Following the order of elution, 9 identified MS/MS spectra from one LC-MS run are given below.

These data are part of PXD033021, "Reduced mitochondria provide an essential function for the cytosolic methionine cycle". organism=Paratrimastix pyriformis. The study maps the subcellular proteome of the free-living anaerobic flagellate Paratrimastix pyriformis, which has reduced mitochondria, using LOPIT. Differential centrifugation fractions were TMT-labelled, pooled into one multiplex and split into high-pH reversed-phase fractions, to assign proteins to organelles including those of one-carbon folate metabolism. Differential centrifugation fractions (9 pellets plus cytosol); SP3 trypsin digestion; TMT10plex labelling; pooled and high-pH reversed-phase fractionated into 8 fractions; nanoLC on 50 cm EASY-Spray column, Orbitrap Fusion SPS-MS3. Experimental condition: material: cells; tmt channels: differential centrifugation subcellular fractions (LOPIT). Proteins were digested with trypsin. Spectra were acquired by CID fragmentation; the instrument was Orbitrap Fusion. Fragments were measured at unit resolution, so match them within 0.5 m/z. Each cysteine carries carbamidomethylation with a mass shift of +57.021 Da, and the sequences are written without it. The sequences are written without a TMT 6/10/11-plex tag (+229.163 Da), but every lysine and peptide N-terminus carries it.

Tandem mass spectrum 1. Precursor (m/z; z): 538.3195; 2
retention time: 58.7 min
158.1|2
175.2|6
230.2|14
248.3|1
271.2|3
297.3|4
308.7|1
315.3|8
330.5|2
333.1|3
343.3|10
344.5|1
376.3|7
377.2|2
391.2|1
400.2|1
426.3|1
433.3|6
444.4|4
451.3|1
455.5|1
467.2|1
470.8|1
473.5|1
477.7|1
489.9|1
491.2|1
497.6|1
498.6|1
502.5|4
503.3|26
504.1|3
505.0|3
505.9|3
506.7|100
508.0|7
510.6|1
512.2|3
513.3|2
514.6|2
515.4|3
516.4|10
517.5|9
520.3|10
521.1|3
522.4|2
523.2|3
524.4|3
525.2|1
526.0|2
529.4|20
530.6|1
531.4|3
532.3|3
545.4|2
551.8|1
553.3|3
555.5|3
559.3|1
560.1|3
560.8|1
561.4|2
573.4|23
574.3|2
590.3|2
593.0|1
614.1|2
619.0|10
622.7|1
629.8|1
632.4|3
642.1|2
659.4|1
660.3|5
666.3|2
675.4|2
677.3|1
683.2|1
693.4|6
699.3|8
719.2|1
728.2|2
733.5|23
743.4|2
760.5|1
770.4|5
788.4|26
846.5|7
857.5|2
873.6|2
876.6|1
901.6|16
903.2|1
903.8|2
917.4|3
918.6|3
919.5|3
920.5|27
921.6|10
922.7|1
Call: ITESQLR (confidence 0.98)
Labelled peaks:
175.2,y1+
271.2,y2-NH3+
315.3,a1+
343.3,b1+
444.4,b2+
503.3,y4+
504.1,y4+ iso1
529.4,precursor-H2O++
555.5,b3-H2O+
573.4,b3+
574.3,b3+ iso1
733.5,y6+
770.4,b5-H2O+
788.4,b5+
901.6,b6+

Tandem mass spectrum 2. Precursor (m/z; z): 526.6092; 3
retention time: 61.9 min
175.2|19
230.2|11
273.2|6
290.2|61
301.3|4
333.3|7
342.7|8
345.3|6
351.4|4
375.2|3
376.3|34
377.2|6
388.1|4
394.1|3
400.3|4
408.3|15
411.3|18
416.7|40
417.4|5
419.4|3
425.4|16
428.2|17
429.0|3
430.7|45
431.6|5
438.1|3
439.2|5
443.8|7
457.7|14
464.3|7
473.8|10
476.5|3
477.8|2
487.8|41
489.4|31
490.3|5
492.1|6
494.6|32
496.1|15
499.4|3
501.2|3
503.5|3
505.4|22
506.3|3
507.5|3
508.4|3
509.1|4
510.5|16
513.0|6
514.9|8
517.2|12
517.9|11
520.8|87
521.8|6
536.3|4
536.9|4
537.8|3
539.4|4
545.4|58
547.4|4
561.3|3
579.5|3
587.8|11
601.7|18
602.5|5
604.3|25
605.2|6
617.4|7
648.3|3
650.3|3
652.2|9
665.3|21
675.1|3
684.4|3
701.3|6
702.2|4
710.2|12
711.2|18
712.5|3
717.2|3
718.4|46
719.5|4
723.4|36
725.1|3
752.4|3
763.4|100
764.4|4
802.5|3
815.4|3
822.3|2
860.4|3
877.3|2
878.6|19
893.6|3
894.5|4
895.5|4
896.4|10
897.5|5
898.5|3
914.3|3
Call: DFCAHNDIK (confidence 0.99)
Labelled peaks:
345.3,b1+
376.3,y1+
377.2,y1+ iso1
428.2,y5++
430.7,b5++
487.8,b6++
489.4,y2+
490.3,y2+ iso1
520.8,precursor-H2O+++
545.4,b7++
601.7,b8++
604.3,y3+
605.2,y3+ iso1
652.2,b3+
718.4,y4+
719.5,y4+ iso1
723.4,b4+
860.4,b5+

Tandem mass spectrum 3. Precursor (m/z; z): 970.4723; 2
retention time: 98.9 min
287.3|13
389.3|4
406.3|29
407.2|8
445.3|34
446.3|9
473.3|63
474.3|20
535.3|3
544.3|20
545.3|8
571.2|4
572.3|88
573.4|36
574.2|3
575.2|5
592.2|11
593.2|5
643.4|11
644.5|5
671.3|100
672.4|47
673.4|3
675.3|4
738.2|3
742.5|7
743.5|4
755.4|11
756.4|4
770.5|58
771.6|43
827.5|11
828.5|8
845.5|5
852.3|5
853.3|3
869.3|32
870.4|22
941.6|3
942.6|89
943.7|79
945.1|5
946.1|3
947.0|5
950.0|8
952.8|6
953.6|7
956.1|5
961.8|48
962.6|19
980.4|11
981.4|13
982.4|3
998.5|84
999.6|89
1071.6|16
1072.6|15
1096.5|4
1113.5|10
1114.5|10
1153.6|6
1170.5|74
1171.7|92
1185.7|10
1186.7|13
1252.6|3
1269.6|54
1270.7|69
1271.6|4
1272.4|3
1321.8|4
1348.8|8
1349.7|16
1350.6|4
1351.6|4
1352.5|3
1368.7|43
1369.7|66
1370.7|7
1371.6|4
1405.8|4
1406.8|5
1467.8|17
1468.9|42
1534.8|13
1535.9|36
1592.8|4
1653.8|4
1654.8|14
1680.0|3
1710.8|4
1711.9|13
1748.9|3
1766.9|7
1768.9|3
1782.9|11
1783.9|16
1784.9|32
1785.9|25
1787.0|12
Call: GWVVVGDENYGEGSSR (confidence 0.99)
Labelled peaks:
287.3,b1+
389.3,y4-NH3+
406.3,y4+
407.2,y4+ iso1
445.3,a2+
473.3,b2+
474.3,b2+ iso1
535.3,y5+
544.3,a3+
572.3,b3+
573.4,b3+ iso1
575.2,y6-NH3+
592.2,y6+
593.2,y6+ iso1
643.4,a4+
671.3,b4+
672.4,b4+ iso1
738.2,y7-NH3+
742.5,a5+
755.4,y7+
756.4,y7+ iso1
770.5,b5+
827.5,b6+
828.5,b6+ iso1
852.3,y8-NH3+
853.3,y8-NH3+ iso1
869.3,y8+
870.4,y8+ iso1
942.6,b7+
961.8,precursor-H2O++
980.4,y9-H2O+
981.4,y9-NH3+
982.4,y9-NH3+ iso1
998.5,y9+
1071.6,b8+
1096.5,y10-NH3+
1113.5,y10+
1153.6,y11-NH3+
1170.5,y11+
1185.7,b9+
1252.6,y12-NH3+
1269.6,y12+
1348.8,b10+
1351.6,y13-NH3+
1352.5,y13-NH3+ iso1
1368.7,y13+
1405.8,b11+
1467.8,y14+
1534.8,b12+
1653.8,y15+
1748.9,b15-NH3+

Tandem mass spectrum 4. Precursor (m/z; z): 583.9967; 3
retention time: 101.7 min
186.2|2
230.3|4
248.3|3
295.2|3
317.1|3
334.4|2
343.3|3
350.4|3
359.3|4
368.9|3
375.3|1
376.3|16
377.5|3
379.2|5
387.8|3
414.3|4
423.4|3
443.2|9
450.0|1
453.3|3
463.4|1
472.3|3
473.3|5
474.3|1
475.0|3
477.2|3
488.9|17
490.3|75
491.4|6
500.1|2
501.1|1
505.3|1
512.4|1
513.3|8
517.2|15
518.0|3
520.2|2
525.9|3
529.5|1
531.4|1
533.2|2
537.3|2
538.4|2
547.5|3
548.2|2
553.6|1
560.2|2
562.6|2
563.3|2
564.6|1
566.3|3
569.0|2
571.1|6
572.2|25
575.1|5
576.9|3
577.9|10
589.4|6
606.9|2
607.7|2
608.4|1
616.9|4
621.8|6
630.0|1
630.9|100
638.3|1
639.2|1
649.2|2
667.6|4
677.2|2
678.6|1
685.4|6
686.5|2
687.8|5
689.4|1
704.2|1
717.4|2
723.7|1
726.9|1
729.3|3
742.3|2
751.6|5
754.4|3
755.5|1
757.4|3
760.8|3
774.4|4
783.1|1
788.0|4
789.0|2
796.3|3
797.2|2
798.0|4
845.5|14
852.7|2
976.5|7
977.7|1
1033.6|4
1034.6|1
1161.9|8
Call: LGLATCMGQVNK (confidence 0.99)
Labelled peaks:
295.2,y3++
343.3,b1+
376.3,y1+
387.8,y5++
423.4,b6++
453.3,y6++
473.3,y2-NH3+
474.3,y2-NH3+ iso1
488.9,b7++
490.3,y2+
491.4,y2+ iso1
513.3,b3+
517.2,b8++
572.2,b9-H2O++
577.9,precursor-H2O+++
589.4,y3+
630.9,b10++
685.4,b5+
686.5,b5+ iso1
687.8,b11++
717.4,y4+
757.4,y5-NH3+
774.4,y5+
845.5,b6+
976.5,b7+
1033.6,b8+
1034.6,b8+ iso1

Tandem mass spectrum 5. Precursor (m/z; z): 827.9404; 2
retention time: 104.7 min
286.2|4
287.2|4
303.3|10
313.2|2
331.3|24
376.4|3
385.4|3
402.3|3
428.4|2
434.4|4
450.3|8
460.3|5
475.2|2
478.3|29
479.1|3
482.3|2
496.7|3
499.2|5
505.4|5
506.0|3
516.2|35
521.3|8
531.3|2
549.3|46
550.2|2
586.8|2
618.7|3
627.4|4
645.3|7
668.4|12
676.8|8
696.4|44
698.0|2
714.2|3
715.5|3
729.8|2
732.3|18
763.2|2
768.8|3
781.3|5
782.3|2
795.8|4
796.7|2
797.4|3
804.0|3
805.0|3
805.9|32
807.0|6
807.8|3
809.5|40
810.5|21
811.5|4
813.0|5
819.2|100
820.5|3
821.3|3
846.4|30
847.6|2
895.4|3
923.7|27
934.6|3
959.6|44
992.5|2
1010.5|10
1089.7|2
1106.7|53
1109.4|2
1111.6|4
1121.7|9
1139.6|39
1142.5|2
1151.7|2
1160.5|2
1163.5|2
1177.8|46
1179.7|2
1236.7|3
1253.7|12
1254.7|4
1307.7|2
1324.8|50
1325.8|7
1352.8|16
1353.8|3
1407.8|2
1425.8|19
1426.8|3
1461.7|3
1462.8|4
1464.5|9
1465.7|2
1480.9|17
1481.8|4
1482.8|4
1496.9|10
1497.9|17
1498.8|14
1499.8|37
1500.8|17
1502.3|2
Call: TFAFLNSENVQR (confidence 0.99)
Labelled peaks:
286.2,y2-NH3+
303.3,y2+ or a1+
331.3,b1+
402.3,y3+
450.3,a2+
460.3,b2-H2O+
478.3,b2+
479.1,b2+ iso1
499.2,y4-NH3+
516.2,y4+
521.3,a3+
531.3,b3-H2O+
549.3,b3+
550.2,b3+ iso1
627.4,y5-H2O+
645.3,y5+
668.4,a4+
696.4,b4+
732.3,y6+
809.5,b5+
810.5,b5+ iso1
819.2,precursor-H2O++
846.4,y7+
847.6,y7+ iso1
923.7,b6+
959.6,y8+
992.5,b7-H2O+
1010.5,b7+
1106.7,y9+
1121.7,b8-H2O+
1139.6,b8+
1177.8,y10+
1236.7,b9-NH3+
1253.7,b9+
1254.7,b9+ iso1
1324.8,y11+
1325.8,y11+ iso1
1352.8,b10+
1353.8,b10+ iso1
1462.8,b11-H2O+
1480.9,b11+
1481.8,b11+ iso1

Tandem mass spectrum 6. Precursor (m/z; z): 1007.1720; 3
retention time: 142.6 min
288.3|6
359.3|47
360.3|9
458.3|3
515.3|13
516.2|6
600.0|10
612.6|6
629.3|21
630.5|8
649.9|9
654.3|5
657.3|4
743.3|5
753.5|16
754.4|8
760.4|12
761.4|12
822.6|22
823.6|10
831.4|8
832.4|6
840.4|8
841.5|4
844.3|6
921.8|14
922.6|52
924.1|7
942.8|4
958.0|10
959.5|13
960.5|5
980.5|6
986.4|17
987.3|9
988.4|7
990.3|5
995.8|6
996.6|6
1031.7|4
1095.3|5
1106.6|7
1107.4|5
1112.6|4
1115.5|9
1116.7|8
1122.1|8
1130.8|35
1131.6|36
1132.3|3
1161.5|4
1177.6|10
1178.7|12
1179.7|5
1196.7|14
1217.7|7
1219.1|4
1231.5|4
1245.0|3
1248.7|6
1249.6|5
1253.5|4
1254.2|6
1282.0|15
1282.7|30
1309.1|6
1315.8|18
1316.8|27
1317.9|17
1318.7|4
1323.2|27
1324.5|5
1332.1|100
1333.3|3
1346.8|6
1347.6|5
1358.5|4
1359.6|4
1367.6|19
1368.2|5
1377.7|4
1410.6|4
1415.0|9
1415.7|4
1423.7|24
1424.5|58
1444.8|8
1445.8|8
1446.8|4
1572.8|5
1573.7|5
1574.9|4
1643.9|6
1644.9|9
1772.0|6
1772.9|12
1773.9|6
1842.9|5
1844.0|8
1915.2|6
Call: GFGYVSFQTVEQAQAAM(+15.99)QAMNGVAIR (confidence 0.99)
Labelled peaks:
288.3,y2+
359.3,y3+
360.3,y3+ iso1
458.3,y4+
515.3,y5+
629.3,y6+
654.3,b4+
753.5,b5+
754.4,b5+ iso1
760.4,y7+
822.6,b13++
831.4,y8+
840.4,b6+
841.5,b6+ iso1
921.8,b15++
958.0,b16++
959.5,y9+
960.5,y9+ iso1
1106.6,y10+
1107.4,y10+ iso1
1115.5,b8+
1130.8,b19++
1177.6,y11+
1248.7,y12+
1249.6,y12+ iso1
1282.0,b22++
1315.8,b10+
1367.6,y25++
1423.7,b25++
1444.8,b11+
1445.8,b11+ iso1
1572.8,b12+
1573.7,b12+ iso1
1643.9,b13+
1772.0,b14+
1842.9,b15+

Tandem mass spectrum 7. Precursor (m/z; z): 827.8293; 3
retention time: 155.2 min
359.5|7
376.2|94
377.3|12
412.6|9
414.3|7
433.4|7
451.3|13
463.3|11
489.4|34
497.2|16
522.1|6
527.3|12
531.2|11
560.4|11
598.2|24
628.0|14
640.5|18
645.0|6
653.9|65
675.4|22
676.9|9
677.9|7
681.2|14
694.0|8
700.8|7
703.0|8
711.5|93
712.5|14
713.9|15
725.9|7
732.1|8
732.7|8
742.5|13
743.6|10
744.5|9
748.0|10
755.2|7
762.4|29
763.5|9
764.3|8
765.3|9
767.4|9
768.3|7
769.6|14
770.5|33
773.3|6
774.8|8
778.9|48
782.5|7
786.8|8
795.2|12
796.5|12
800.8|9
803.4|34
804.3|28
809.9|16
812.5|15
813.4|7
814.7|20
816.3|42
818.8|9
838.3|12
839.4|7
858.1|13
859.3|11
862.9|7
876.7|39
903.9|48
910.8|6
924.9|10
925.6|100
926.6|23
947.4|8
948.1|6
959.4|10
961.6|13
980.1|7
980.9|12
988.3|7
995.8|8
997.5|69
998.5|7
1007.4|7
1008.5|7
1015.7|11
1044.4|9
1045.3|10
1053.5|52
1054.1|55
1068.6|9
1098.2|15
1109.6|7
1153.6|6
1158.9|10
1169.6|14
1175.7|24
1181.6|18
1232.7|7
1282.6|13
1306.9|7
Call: ALILAITPGNIDLANSDAIK (confidence 0.99)
Labelled peaks:
376.2,y1+
377.3,y1+ iso1
414.3,b2+
489.4,y2+
527.3,b3+
560.4,y3+
640.5,b4+
653.9,b11++
675.4,y4+
711.5,b5+ or b12++
762.4,y5+
763.5,y5+ iso1
778.9,y13++
803.4,b14++
876.7,y6+
903.9,b16++
925.6,b7+
926.6,b7+ iso1
947.4,y7+
961.6,b17++
997.5,b18++
1053.5,b19++
1175.7,y9+
1306.9,b11+

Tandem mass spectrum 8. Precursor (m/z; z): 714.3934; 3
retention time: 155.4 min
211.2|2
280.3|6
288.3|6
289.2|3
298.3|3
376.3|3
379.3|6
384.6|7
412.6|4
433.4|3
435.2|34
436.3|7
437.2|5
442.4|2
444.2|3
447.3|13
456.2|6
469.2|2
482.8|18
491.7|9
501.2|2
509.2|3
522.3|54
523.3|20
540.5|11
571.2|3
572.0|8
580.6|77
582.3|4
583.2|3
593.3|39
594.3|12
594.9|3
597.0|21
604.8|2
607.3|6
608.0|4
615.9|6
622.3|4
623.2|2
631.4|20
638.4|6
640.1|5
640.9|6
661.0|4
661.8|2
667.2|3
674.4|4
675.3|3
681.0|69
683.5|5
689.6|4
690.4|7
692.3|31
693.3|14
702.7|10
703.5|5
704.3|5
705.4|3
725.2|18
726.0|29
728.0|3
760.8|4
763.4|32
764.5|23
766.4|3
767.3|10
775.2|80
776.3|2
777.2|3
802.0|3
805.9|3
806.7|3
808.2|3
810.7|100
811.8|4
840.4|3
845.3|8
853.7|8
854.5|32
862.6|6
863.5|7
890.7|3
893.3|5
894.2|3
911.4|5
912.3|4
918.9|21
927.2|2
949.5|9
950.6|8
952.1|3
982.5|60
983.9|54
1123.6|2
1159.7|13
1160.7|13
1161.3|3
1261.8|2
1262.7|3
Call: ITYCGSAPLSVAVASFLR (confidence 0.99)
Labelled peaks:
288.3,y2+
435.2,y3+
436.3,y3+ iso1
444.2,b2+
491.7,b7++
522.3,y4+
523.3,y4+ iso1
540.5,b8++
580.6,y11++
593.3,y5+
594.3,y5+ iso1
597.0,b9++
615.9,y12++
631.4,b10-H2O++
674.4,y6-H2O+
681.0,b11-H2O++
692.3,y6+
693.3,y6+ iso1
725.2,b12++
763.4,y7+
767.3,b4+
775.2,b13++
810.7,b14++
862.6,y8+
911.4,b6+
949.5,y9+
982.5,b7+
983.9,b17++
1159.7,y11+

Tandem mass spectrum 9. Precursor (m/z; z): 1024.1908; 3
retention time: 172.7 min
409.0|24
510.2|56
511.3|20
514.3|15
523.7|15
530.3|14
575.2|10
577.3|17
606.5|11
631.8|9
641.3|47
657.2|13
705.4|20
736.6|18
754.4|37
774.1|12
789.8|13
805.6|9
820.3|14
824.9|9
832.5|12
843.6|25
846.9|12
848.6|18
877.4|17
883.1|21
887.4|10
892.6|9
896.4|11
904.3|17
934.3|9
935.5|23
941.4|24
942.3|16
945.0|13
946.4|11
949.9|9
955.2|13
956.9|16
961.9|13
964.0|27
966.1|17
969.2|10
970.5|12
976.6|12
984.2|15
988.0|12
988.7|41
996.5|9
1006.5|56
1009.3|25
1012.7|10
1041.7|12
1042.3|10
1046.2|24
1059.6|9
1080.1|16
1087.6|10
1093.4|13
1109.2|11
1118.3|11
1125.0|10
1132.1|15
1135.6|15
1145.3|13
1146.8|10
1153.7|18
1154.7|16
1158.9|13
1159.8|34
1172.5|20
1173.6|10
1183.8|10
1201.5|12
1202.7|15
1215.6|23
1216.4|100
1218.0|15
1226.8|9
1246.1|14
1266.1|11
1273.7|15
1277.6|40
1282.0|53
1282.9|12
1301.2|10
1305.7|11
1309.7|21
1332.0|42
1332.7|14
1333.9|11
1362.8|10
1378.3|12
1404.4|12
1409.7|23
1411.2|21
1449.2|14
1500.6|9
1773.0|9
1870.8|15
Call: NAVVDGGVVLGAGAFELACSEALMTYAR (confidence 0.90)
Labelled peaks:
409.0,y3+
510.2,y4+
511.3,y4+ iso1
514.3,b3+
641.3,y5+
705.4,b14++
754.4,y6+
843.6,b16++
935.5,b18++
941.4,b8+
942.3,b8+ iso1
1006.5,b19-H2O++
1135.6,b10-H2O+
1153.7,b10+
1154.7,b10+ iso1
1172.5,y23++
1201.5,y10+
1215.6,b23++
1282.0,b12+
1282.9,b12+ iso1
1332.0,b25++
1409.7,b14+